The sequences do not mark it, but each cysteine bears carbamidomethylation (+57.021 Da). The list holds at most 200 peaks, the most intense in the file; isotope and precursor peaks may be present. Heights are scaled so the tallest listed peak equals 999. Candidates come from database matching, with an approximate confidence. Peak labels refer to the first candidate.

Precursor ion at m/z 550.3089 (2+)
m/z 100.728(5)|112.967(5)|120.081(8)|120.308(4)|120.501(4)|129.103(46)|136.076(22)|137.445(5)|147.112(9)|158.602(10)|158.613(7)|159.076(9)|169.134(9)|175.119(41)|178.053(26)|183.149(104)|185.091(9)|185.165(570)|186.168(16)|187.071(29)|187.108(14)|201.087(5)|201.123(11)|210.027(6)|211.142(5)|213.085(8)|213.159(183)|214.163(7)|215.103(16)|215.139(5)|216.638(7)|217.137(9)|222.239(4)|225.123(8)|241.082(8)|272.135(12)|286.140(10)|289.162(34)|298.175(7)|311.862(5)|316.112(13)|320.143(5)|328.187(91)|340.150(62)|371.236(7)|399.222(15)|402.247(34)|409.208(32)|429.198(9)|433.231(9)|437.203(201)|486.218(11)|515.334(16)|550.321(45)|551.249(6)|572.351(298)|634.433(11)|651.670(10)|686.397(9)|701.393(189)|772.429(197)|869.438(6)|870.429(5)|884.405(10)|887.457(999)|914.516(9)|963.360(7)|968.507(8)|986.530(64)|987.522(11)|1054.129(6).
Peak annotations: 175.119 [y1 +R]; 289.162 [y2 +N]; 402.247 [y3 +I]; 515.334 [y4 +L]; 572.351 [y5 +G]; 701.393 [y6 +E]; 772.429 [y7 +A]; 887.457 [y8 +D]; 986.530 [y9 +V]; 213.159 [b2 +LV]; 328.187 [b3 +D]; 399.222 [b4 +A]; 272.135 [y2-NH3]; 870.429 [y8-NH3]; 968.507 [y9-H2O]; 185.165 [a2]; 159.076 [internal DA-CO]; 187.071 [internal DA]; 187.108 [internal VD-CO]; 201.087 [internal AE]; 215.103 [internal VD]; 286.140 [internal VDA]; 316.112 [internal DAE]; 186.168 [a2 isotope]; 214.163 [b2 isotope]
Best hit: LVDAEGLINR
Conf.: very strong, 99%
Chemical formula: C47H82N14O16 | Precursor error: -0.1 ppm | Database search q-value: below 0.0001 | Source protein: Dihydroorotate dehydrogenase (quinone) (pyrD, P0A7E2) | Residues: 103-112 | Species: Escherichia coli | Residues whose order the peaks leave open: none

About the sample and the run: This one is from Escherichia coli. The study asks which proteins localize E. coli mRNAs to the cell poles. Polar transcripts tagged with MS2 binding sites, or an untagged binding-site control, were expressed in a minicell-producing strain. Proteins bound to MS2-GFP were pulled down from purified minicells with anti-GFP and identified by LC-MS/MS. The sample: strain: chi1488 (minicell-producing); material: minicells (cell poles); extract: anti-GFP pull-down of MS2-GFP-bound RNA, on-bead tryptic digest. Digestion: trypsin. Spectrometer: Q Exactive Plus. Fragment peaks have been charge-reduced to 1+ wherever their charge could be determined.